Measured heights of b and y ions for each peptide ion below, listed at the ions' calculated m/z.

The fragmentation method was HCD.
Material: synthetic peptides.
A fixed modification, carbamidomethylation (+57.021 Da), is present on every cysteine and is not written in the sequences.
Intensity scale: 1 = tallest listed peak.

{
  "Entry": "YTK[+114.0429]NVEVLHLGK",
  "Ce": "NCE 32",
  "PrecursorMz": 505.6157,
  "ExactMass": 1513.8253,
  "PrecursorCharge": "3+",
  "ms2": [[147.113, 0.29, "y1"], [204.134, 0.41, "y2"], [227.642, 0.11, "y4(2+)"], [265.118, 0.25, "b2"], [284.184, 0.10, "y5(2+)"], [317.218, 0.53, "y3"], [333.719, 0.09, "y6(2+)"], [360.687, 0.04, "b5(2+)"], [398.240, 0.04, "y7(2+)"], [447.774, 0.04, "y8(2+)"], [454.277, 0.80, "y4"], [504.795, 0.08, "y9(2+)"], [507.256, 0.11, "b3"], [567.361, 0.83, "y5"], [621.299, 0.20, "b4"], [625.864, 0.21, "y10(2+)"], [666.430, 1.00, "y6"], [676.388, 0.18, "y11(2+)"], [720.367, 0.27, "b5"], [795.472, 0.68, "y7"], [849.410, 0.20, "b6"], [894.541, 0.16, "y8"], [948.479, 0.07, "b7"], [1008.584, 0.22, "y9"]]
}

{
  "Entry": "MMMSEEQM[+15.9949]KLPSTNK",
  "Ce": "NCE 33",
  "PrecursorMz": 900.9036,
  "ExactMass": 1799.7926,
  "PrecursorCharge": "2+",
  "ms2": [[147.113, 0.06, "y1"], [261.156, 0.15, "y2"], [263.088, 0.57, "b2"], [362.203, 0.12, "y3"], [394.129, 0.07, "b3"], [449.235, 0.08, "y4"], [546.288, 1.00, "y5"], [659.372, 0.20, "y6"], [769.863, 0.07, "y13(2+)"], [787.467, 0.13, "y7"], [835.383, 0.06, "y14(2+)"], [867.305, 0.06, "b7"], [1062.561, 0.05, "y9"], [1142.435, 0.06, "b9"], [1255.519, 0.13, "b10"], [1320.646, 0.04, "y11"], [1407.678, 0.05, "y12"]]
}

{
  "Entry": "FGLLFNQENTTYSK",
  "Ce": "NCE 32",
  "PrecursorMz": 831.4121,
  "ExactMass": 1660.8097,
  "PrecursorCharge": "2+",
  "ms2": [[147.113, 0.12, "y1"], [205.097, 0.51, "b2"], [234.145, 0.33, "y2"], [318.181, 1.00, "b3"], [397.208, 0.25, "y3"], [431.265, 0.13, "b4"], [498.256, 0.23, "y4"], [542.749, 0.02, "y9(2+)"], [578.334, 0.03, "b5"], [599.304, 0.19, "y5"], [672.825, 0.02, "y11(2+)"], [692.377, 0.02, "b6"], [713.346, 0.26, "y6"], [842.389, 0.27, "y7"], [970.448, 0.21, "y8"], [1084.491, 0.51, "y9"], [1231.559, 0.59, "y10"], [1344.643, 0.17, "y11"], [1457.727, 0.01, "y12"], [1514.749, 0.01, "y13"], [1515.711, 0.02, "b13"]]
}

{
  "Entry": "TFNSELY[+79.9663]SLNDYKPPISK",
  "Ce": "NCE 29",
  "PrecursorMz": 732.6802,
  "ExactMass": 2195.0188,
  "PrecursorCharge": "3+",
  "ms2": [[147.113, 0.06, "y1"], [234.145, 0.16, "y2"], [249.123, 0.37, "b2"], [363.166, 0.07, "b3"], [416.750, 0.06, "y7(2+)"], [444.282, 0.06, "y4"], [450.198, 0.03, "b4"], [474.263, 0.01, "y8(2+)"], [531.285, 0.05, "y9(2+)"], [541.334, 1.00, "y5"], [587.827, 0.02, "y10(2+)"], [631.343, 0.10, "y11(2+)"], [669.429, 0.16, "y6"], [752.858, 0.27, "y12(2+)"], [809.400, 0.30, "y13(2+)"], [832.493, 0.18, "y7"], [873.921, 0.09, "y14(2+)"], [917.437, 0.33, "y15(2+)"], [947.520, 0.14, "y8"], [974.459, 0.42, "y16(2+)"], [1061.563, 0.15, "y9"], [1174.647, 0.04, "y10"], [1261.679, 0.11, "y11"], [1504.708, 0.05, "y12"]]
}

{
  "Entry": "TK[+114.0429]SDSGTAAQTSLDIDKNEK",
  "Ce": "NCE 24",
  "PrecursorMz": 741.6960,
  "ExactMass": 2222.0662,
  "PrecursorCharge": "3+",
  "ms2": [[147.113, 0.01, "y1"], [344.193, 0.19, "b2"], [373.706, 0.02, "y6(2+)"], [431.225, 0.04, "b3"], [467.217, 0.05, "b9(2+)"], [518.293, 0.05, "y4"], [633.320, 0.03, "y5"], [645.830, 0.03, "y11(2+)"], [681.349, 0.04, "y12(2+)"], [716.868, 0.03, "y13(2+)"], [746.404, 0.04, "y6"], [791.353, 0.03, "b7"], [795.902, 0.04, "y15(2+)"], [839.418, 0.11, "y16(2+)"], [861.431, 0.08, "y7"], [862.390, 0.06, "b8"], [896.932, 0.11, "y17(2+)"], [933.427, 0.06, "b9"], [940.448, 1.00, "y18(2+)"], [974.515, 0.09, "y8"], [1038.988, 0.04, "b19(2+)"], [1061.547, 0.12, "y9"], [1162.595, 0.10, "y10"], [1290.654, 0.03, "y11"]]
}

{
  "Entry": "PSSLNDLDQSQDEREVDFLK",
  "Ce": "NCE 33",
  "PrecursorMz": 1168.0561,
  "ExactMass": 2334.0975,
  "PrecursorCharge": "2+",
  "ms2": [[147.113, 0.35, "y1"], [185.092, 0.16, "b2"], [260.197, 0.33, "y2"], [272.124, 0.39, "b3"], [385.208, 0.16, "b4"], [407.265, 1.00, "y3"], [499.251, 0.28, "b5"], [522.292, 0.45, "y4"], [614.278, 0.86, "b6"], [621.361, 0.18, "y5"], [727.362, 0.17, "b7"], [747.365, 0.07, "y12(2+)"], [842.389, 0.76, "b8"], [857.879, 0.13, "b15(2+)"], [861.421, 0.22, "y14(2+)"], [906.504, 0.34, "y7"], [918.934, 0.06, "y15(2+)"], [964.927, 0.94, "b17(2+)"], [975.956, 0.18, "y16(2+)"], [1032.498, 0.13, "y17(2+)"], [1035.547, 0.80, "y8"], [1038.461, 0.30, "b18(2+)"], [1076.014, 0.53, "y18(2+)"], [1095.003, 0.27, "b19(2+)"], [1119.530, 0.19, "y19(2+)"], [1150.574, 0.37, "y9"], [1278.632, 0.18, "y10"], [1300.565, 0.21, "b12"], [1365.664, 0.33, "y11"], [1493.723, 0.42, "y12"], [1608.750, 0.23, "y13"]]
}